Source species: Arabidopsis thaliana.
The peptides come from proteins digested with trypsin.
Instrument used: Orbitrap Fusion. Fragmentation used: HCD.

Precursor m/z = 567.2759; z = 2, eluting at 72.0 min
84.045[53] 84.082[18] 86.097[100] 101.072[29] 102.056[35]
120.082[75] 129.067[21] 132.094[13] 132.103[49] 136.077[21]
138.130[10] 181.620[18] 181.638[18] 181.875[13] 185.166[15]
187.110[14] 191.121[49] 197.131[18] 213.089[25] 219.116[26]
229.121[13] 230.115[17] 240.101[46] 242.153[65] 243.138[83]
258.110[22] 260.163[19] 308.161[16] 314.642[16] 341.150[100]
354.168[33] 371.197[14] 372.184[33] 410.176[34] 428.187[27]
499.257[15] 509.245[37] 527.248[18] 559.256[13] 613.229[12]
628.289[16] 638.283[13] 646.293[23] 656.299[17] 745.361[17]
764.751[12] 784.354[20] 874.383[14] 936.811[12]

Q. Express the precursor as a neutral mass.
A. Neutral mass = 2 × (m/z − 1.00728) = 1132.537 Da.

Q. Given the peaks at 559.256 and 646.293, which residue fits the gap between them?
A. The separation is 87.037, consistent with serine (S) at residue mass 87.032.

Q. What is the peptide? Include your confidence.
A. FAPDQSVEQL
Estimated confidence: 99%
Other possibilities: n/a

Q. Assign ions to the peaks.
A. 132.10 y(1), 260.16 y(2), 219.12 b(2), 559.26 b(5), 646.29 b(6), 745.36 b(7), 242.15 y(2)-H2O, 243.14 y(2)-NH3, 371.20 y(3)-H2O, 372.18 y(3)-NH3, 628.29 b(6)-H2O, 191.12 a(2), 341.15 int(PDQ), 527.25 int(PDQSV), 656.30 int(PDQSVE), 84.05 imm E-H2O, 86.10 imm L/I, 101.07 imm Q, 102.06 imm E, 120.08 imm F